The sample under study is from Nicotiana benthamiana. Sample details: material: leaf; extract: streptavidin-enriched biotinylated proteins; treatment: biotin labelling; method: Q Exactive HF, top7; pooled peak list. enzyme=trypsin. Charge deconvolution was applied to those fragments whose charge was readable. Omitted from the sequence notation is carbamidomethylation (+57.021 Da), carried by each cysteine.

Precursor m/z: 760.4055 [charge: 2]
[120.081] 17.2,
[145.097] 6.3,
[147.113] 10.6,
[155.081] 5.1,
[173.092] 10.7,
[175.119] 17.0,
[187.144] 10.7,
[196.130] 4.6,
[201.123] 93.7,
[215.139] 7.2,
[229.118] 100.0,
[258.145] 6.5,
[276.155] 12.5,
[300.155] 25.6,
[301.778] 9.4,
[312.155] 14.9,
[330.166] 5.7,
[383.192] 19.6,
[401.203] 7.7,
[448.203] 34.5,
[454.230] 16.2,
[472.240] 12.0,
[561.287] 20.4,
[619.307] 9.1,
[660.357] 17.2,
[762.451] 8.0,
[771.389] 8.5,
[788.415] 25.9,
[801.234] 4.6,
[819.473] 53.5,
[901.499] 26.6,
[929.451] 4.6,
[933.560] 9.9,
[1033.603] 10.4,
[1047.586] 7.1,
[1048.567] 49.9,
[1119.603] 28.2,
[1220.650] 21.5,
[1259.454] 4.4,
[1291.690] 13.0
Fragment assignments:
y1+ +K	147.11
y2+ +E	276.16
y4+ +GN[Deamidated]	448.20
y5+ +L	561.29
y6+ +V	660.36
y7+ +Q	788.42
y8+ +I	901.50
y9+ +F	1048.57
y10+ +A	1119.60
y11+ +T	1220.65
y12+ +A	1291.69
b2+ +DL	229.12
b3+ +A	300.16
b4+ +T	401.20
b5+ +A	472.24
b6+ +F	619.31
y2-H2O+	258.15
y7-NH3+	771.39
b4-H2O+	383.19
b5-H2O+	454.23
a2+	201.12
internal-AT-CO	145.10
internal-AT-H2O	155.08
internal-AT	173.09
imm F	120.08
Proposed peptide: DLATAFIQVLGN[Deamidated]EK (confident, 98%)
Elemental formula: C68H110N16O23
Precursor mass error: +2.3 ppm
Matched intensity: 78%
Measured neutral mass: 1518.796 Da
Order not fixed by the main ion series: D1-L2, G11-N12